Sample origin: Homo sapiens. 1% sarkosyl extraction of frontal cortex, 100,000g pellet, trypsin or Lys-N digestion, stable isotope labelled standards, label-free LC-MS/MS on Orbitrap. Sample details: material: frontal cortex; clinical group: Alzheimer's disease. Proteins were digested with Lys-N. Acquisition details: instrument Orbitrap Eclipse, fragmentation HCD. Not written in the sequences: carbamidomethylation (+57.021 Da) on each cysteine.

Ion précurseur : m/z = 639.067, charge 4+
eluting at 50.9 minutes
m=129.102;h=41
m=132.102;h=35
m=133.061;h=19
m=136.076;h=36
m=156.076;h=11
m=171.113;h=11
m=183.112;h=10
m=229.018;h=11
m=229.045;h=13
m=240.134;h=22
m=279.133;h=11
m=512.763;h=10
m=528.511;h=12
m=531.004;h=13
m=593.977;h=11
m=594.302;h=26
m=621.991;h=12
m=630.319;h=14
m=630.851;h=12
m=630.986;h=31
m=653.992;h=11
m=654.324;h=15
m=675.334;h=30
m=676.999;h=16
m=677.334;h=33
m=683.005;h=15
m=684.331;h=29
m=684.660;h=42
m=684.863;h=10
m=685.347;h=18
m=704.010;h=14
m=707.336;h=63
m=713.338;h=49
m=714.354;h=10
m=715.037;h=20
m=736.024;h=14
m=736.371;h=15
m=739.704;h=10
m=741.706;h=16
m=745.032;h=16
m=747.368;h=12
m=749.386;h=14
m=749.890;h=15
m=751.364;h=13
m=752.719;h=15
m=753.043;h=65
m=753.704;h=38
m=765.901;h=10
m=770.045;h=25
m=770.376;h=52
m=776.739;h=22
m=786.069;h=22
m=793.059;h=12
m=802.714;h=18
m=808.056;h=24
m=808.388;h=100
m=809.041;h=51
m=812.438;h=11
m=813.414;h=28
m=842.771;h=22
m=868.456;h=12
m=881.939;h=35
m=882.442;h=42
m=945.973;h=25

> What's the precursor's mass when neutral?
Mass (neutral) 2552.239 Da, computed as (m/z − 1.00728) × 4.

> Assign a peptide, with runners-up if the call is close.
KRQDLEVEVRDEQHQCSLGNL
Est. probability: 0.99

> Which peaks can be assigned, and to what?
770.376 is b19³⁺ 13C; 713.338 is b17³⁺; 882.442 is b14²⁺ 13C; 684.660 is b16³⁺ 13C; 132.102 is y1; 881.939 is b14²⁺; 630.986 is b15³⁺; 684.331 is b16³⁺; 813.414 is b13²⁺; 945.973 is b15²⁺; 770.045 is b19³⁺; 808.056 is b20³⁺; 749.890 is b12²⁺ 13C; 749.386 is b12²⁺; 684.863 is b11²⁺

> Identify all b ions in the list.
b11, b12, b13, b14, b15, b16, b17, b19 and b20.

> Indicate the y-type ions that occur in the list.
y1.

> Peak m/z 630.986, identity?
m/z 630.986: b15³⁺, the first 15 residues (KRQDLEVEVRDEQHQ), charge 3+.

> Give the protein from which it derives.
Extended synaptotagmin-2 (ESYT2, A0FGR8), residues 596 to 616.